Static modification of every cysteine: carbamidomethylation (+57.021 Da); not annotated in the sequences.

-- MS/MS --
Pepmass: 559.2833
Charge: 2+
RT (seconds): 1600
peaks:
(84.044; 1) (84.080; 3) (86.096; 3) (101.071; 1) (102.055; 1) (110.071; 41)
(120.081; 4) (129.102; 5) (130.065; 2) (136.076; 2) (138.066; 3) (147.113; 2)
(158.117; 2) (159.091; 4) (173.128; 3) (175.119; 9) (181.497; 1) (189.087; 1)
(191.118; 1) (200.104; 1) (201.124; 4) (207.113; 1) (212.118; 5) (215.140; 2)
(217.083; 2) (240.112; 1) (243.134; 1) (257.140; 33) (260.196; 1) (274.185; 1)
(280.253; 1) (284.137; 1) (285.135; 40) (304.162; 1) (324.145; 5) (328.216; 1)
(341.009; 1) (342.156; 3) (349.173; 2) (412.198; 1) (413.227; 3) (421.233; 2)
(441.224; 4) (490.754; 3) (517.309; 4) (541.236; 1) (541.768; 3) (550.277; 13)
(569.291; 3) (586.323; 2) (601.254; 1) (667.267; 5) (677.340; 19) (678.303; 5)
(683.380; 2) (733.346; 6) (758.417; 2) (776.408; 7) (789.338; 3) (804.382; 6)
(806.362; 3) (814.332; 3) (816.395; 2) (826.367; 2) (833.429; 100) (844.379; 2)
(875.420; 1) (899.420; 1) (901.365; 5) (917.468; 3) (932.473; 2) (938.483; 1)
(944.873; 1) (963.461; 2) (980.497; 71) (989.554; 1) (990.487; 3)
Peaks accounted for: 833.43 y8, 980.50 y9, 110.07 imm. H, 285.14 b2, 257.14 a2, 677.34 y6, 550.28 prec-H2O^2, 175.12 y1, 776.41 y7, 324.15 b3-H2O, 517.31 y5, 120.08 imm. F, 441.22 b4, 342.16 b3, 490.75 y9^2, 413.23 a4, 816.40 y8-NH3, 844.38 b8, 826.37 b8-H2O, 274.19 y2, 601.25 b5
What it could be:
* HFGVCGSVVR (99%)
Elemental formula: C48H76N16O13S
Matched intensity: 74%
Bonds covered: 7 of 9
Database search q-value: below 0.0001
Protein: RNA recognition motif-containing protein (TGME49_305850, A0A125YMV8)
Precursor neutral mass: 1116.552 Da

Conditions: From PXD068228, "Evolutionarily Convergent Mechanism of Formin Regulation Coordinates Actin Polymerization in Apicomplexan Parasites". This one is from Toxoplasma gondii ME49. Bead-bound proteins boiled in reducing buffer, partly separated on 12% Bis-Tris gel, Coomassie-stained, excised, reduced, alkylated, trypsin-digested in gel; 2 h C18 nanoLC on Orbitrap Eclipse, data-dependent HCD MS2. Conditions of this sample: strain: ME49; extract: in-gel tryptic digest. Protease: trypsin. For these measurements the instrument was Orbitrap Eclipse.